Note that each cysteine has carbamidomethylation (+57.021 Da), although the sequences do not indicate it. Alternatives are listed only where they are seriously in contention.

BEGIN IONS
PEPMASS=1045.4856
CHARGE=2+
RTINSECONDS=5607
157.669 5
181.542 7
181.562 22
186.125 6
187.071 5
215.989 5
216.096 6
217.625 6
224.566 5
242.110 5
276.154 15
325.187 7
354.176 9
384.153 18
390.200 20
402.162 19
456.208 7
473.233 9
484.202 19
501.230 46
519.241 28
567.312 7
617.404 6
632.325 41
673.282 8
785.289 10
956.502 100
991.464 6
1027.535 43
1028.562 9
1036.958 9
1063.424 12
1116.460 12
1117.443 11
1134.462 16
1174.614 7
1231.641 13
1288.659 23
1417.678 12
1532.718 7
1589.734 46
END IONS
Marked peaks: 276.15 is y2+, 390.20 is y3+, 519.24 is y4+, 632.33 is y5+, 956.50 is y8+, 1027.54 is y9+, 1174.61 is y10+, 1231.64 is y11+, 1288.66 is y12+, 1417.68 is y13+, 1532.72 is y14+, 1589.73 is y15+, 187.07 is b2+, 402.16 is b4+, 501.23 is b5+, 673.28 is b7+, 1063.42 is b11+, 1134.46 is b12+, 384.15 is b4-H2O+, 484.20 is b5-NH3+, 785.29 is b8-NH3+, 1116.46 is b12-H2O+, 1117.44 is b12-NH3+, 473.23 is a5+, 1036.96 is p-NH3++, 216.10 is TN internal, 325.19 is PNI internal, 567.31 is PNILE internal
Top hit: DATNVGDEGGFAPNILENKE - 0.99
Modified residues: none; Mass error: -1.6 ppm; Intensity explained: 85%; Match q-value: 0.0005; Protein's organism: Mus musculus; Observed mass: 2088.957 Da; Specificity: one end was not made by the enzyme; Order taken from the database: D1-A2, T3-N4, P13-I15, K19-E20

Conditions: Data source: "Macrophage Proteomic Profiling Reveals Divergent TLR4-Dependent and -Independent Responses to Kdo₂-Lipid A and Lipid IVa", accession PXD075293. The sample was prepared from Mus musculus. Conditions of this sample: strain: immortalized bone-marrow-derived macrophages (iBMDM); material: cells; genotype: AOAH knockout; treatment: Pam3CSK4 priming then transfected Kdo2-lipid A (double stimulation); time: 6 h priming then 24 h transfection. The digest was prepared with trypsin. Data were collected with HCD fragmentation on LTQ Orbitrap Elite.